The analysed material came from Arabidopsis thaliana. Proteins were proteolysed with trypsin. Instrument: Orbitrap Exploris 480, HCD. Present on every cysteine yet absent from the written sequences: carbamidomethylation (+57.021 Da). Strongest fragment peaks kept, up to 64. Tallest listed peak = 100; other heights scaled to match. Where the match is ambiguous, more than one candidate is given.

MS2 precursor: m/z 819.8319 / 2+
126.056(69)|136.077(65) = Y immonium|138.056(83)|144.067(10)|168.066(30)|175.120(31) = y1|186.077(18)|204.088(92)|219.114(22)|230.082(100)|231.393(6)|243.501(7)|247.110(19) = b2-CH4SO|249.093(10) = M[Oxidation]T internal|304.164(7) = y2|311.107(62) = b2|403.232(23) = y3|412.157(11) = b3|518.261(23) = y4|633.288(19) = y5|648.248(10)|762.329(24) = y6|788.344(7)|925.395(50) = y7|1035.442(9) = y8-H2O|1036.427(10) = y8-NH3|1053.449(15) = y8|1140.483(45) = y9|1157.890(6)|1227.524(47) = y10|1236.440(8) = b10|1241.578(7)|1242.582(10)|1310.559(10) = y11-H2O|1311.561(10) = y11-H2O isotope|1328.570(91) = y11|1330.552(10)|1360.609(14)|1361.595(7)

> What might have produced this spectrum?
YM[Oxidation]TSSQYEDDVER
Confidence: 99%

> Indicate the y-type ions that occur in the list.
y1, y2, y3, y4, y5, y6, y7, y8, y9, y10 and y11.

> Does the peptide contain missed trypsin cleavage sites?
No missed sites.